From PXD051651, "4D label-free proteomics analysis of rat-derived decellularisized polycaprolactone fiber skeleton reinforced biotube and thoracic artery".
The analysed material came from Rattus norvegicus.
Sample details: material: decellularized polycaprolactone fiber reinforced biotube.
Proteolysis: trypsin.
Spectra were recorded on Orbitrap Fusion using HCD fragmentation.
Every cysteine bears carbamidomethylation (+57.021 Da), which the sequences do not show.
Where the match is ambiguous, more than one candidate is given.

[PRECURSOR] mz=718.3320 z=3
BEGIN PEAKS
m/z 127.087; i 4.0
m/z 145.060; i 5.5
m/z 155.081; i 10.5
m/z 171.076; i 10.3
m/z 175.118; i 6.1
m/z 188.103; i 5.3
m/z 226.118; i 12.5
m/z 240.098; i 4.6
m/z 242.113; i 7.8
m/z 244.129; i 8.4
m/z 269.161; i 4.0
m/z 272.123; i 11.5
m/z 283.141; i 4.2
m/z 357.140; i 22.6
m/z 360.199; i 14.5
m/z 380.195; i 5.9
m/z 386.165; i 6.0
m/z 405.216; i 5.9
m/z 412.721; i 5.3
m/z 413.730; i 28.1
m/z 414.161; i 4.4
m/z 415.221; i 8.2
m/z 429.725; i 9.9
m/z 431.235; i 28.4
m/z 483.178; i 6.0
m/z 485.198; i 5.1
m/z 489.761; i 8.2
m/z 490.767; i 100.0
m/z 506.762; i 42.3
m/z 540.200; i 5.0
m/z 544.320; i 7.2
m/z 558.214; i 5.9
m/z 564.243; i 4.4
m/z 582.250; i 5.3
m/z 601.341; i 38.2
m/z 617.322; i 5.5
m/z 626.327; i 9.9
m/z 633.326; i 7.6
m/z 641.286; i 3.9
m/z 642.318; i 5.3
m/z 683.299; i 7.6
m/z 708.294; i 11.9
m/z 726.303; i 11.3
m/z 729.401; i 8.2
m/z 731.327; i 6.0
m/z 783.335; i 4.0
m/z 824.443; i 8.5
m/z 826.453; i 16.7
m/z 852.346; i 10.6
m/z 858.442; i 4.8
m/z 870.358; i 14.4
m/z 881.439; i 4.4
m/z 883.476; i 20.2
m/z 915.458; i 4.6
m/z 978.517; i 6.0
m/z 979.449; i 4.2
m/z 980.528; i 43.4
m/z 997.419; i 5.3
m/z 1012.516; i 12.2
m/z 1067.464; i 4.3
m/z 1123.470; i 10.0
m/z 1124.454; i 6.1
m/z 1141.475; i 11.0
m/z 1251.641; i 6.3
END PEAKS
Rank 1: unknown